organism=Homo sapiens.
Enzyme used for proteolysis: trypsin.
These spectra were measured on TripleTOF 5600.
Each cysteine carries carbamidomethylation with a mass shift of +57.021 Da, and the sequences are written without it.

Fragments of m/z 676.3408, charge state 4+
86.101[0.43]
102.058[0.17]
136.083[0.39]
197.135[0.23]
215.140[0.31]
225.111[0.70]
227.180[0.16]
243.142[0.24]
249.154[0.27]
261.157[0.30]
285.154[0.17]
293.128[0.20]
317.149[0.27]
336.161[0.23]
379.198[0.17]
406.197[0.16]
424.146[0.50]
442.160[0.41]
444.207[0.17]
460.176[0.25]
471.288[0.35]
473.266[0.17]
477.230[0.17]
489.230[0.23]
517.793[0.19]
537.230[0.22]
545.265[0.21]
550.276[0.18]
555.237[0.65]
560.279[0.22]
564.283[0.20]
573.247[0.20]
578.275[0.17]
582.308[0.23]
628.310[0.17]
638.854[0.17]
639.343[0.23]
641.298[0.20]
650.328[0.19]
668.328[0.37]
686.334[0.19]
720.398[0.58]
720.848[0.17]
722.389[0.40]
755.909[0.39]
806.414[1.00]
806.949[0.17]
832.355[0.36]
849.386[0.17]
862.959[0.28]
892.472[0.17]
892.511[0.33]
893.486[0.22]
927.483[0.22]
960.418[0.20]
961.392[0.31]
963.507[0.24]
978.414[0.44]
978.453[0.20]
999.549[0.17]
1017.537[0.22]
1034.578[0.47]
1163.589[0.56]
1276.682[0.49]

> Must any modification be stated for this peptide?
No.

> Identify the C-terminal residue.
Lysine (K)

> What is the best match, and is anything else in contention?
{"EDNTLLYEITAYLEAAGIHNPLNK": "high"}

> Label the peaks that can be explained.
internal TL = 215.140, y2-18 = 243.142, y2 = 261.157, internal LYE = 406.197, b4-18 = 442.160, internal DNTL = 444.207, b4 = 460.176, y4 = 471.288, y10^2 = 517.793, b5-18 = 555.237, b5 = 573.247, y11^2 = 582.308, y12^2 = 638.854, b6-18 = 668.328, b6 = 686.334, y13^2 = 720.398, y6 = 722.389, y14^2 = 755.909, y15^2 = 806.414, b7 = 849.386, y16^2 = 862.959, y8 = 892.511, y17^2 = 927.483, b8-18 = 960.418, b8 = 978.453, y10-17 = 1017.537, y10 = 1034.578, y12 = 1276.682